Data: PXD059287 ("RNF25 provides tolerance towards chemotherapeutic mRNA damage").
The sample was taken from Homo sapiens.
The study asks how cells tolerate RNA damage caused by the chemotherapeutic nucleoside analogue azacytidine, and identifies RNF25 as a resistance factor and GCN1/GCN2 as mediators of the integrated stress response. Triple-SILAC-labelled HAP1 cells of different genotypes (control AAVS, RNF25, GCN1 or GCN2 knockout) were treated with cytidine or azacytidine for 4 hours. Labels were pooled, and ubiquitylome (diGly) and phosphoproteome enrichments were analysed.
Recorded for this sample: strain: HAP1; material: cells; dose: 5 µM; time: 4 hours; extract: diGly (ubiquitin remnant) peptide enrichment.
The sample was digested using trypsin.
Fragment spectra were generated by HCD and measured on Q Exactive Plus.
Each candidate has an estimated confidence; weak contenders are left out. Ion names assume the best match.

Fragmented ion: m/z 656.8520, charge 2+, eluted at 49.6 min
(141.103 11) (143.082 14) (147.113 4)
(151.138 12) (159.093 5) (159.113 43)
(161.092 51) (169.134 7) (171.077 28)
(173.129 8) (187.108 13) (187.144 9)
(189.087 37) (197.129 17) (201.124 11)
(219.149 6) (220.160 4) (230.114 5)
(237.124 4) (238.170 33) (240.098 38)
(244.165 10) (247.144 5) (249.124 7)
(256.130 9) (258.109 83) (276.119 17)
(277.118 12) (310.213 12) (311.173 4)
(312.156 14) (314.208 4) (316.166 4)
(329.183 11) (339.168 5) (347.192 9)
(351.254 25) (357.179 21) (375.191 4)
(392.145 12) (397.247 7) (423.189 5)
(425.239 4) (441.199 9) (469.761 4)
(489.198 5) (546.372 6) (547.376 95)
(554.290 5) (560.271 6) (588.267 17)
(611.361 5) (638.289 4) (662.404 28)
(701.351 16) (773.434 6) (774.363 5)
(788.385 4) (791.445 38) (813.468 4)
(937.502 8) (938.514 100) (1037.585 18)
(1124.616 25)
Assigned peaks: {"y1": 151.138, "int SV-CO": 159.113, "a2": 161.092, "int PV-CO": 169.134, "b2-H2O": 171.077, "int IS-CO": 173.129, "int SV": 187.108, "b2": 189.087, "int PV": 197.129, "int IS": 201.124, "int VF-CO": 219.149, "y2-H2O": 220.160, "y2": 238.170, "int VF": 247.144, "int FE-CO": 249.124, "b3-H2O": 258.109, "b3": 276.119, "int FE": 277.118, "int PVI": 310.213, "int DPV": 312.156, "a4": 347.192, "y3": 351.254, "b4-H2O": 357.179, "b4": 375.191, "int FED": 392.145, "int PVIS": 397.247, "int DPVI": 425.239, "int EDPV": 441.199, "y8^2+": 469.761, "int FEDP": 489.198, "y5": 547.376, "y6": 662.404, "y7-H2O": 773.434, "y7": 791.445, "y8": 938.514, "y9": 1037.585, "y10": 1124.616}
Peptide candidates:
  TSSVFEDPVISK[Label:2H(4)] (prob. 99%)
Precursor error: +2.6 ppm
Matched intensity: 79%
Bonds covered: 9 of 11